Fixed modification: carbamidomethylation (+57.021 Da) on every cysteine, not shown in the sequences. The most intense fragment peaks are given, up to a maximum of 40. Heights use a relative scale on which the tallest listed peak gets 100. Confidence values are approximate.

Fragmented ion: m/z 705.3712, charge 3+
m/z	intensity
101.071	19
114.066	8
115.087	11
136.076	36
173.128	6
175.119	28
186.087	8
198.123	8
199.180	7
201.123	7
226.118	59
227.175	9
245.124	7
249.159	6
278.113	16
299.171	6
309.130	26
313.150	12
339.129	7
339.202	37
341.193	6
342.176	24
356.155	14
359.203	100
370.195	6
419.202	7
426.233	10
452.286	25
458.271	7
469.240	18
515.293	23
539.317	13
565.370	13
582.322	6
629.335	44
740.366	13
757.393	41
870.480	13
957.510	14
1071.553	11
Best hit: (carb)-SPQLLIYNANSLQNGVPSR [85%] or other [15%]
Formula: C91H148N28O30 | Precursor error: +0.1 ppm | Explained intensity: 86% | Bonds covered: 12 of 18 | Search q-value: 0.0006
Peak assignments:
101.071: imm(Q)
136.076: imm(Y)
173.128: int(SL-CO)
175.119: y1
186.087: int(NA)
198.123: int(PQ-CO)
199.180: int(LL-CO)
201.123: int(SL)
226.118: int(PQ)
227.175: int(LL)
245.124: y2-NH3
278.113: int(YN)
339.129: b3-NH3
339.202: int(PQL)
341.193: y3-H2O
342.176: y3-NH3
356.155: b3
359.203: y3
370.195: y7-H2O^2+
452.286: int(PQLL)
458.271: y4
469.240: b4
515.293: y5
565.370: int(PQLLI)
582.322: b5
629.335: y6
740.366: y7-NH3
757.393: y7
870.480: y8
957.510: y9
1071.553: y10

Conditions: Taxonomy: Rattus norvegicus. Sample details: method: nanoLC-MS/MS, data-dependent acquisition, label-free. Digestion protease: trypsin.